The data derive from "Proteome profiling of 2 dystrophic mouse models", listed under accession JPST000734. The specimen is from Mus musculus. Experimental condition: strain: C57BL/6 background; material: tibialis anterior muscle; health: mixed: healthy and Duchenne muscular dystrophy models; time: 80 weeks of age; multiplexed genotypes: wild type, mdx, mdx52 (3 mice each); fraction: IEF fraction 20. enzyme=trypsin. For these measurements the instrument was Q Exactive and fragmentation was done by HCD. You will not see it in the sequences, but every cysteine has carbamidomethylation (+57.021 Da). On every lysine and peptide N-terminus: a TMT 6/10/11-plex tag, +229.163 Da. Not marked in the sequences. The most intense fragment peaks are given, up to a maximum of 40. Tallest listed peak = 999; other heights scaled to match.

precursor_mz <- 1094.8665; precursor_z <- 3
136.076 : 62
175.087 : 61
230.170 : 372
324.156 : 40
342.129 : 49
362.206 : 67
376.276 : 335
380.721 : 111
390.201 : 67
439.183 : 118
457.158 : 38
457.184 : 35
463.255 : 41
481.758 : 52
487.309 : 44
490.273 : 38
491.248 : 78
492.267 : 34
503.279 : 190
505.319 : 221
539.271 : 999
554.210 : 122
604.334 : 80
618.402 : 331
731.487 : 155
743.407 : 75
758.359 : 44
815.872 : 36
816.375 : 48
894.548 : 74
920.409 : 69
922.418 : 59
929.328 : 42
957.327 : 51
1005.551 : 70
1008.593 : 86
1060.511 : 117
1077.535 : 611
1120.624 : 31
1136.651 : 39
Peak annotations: {"y1": 376.276, "y2": 505.319, "y3": 618.402, "y4": 731.487, "y5": 894.548, "y6": 1008.593, "y7": 1136.651, "b1": 390.201, "b2": 491.248, "b3": 604.334, "b4^2+": 380.721, "b5^2+": 481.758, "b6": 1077.535, "b6^2+": 539.271, "b10^2+": 758.359, "b11^2+": 815.872, "y2-H2O": 487.309, "b4-NH3": 743.407, "b6-NH3": 1060.511, "a1": 362.206, "a2": 463.255, "int PPE": 324.156, "int PED": 342.129, "int DPPE": 439.183, "int PEDD": 457.158, "int PPEDD": 554.210, "immonium Y": 136.076, "tag ion": 230.170, "b11^2+ isotope": 816.375}
ID: CTIRW[+15.9949]DPPEDDGGCEIQNYILEK [90%]
Modifications: oxidation on W5
Chemical formula: C136[13C]8H222N34[15N]2O47S2
Calculated monoisotopic mass: 3281.5739 Da
Neutral mass: 3281.578 Da
Stretches of unproven order: P7-D10, G12-I16